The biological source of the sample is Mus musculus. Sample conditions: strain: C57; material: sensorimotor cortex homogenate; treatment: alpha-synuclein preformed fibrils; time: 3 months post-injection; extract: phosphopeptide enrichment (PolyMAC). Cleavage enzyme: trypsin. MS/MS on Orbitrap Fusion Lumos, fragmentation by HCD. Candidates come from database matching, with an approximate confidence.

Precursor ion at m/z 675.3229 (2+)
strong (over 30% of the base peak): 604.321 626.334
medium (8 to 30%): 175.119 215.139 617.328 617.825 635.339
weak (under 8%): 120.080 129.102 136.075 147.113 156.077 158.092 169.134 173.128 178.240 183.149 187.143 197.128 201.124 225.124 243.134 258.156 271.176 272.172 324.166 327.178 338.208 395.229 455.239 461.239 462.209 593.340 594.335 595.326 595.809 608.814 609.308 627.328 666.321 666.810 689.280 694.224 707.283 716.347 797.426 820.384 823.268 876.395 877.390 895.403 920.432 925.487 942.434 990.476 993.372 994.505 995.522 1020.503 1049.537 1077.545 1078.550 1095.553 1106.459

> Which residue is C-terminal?
It is arginine (R).

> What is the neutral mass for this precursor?
M = (m/z − 1.00728) × 2 = 1348.631 Da.

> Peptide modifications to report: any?
Yes; phosphorylation on S3.

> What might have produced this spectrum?
#1 RTS(+79.97)QGFGFTLR (0.98)

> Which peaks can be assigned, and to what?
120.080 F immonium
158.092 y1-NH3
175.119 y1
258.156 b2
271.176 y2-NH3
327.178 b3-H3PO4
455.239 b4-H3PO4
593.340 y5
626.334 prec-H3PO4^2
666.321 prec-H2O^2
666.810 prec-NH3^2
716.347 b7-H3PO4
797.426 y7
925.487 y8
994.505 y9-H3PO4
1077.545 b10-H3PO4
1078.550 b10-H3PO4 13C
1095.553 y10-H3PO4

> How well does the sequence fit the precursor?
A theoretical m/z of 675.3217 puts the error at +1.7 ppm.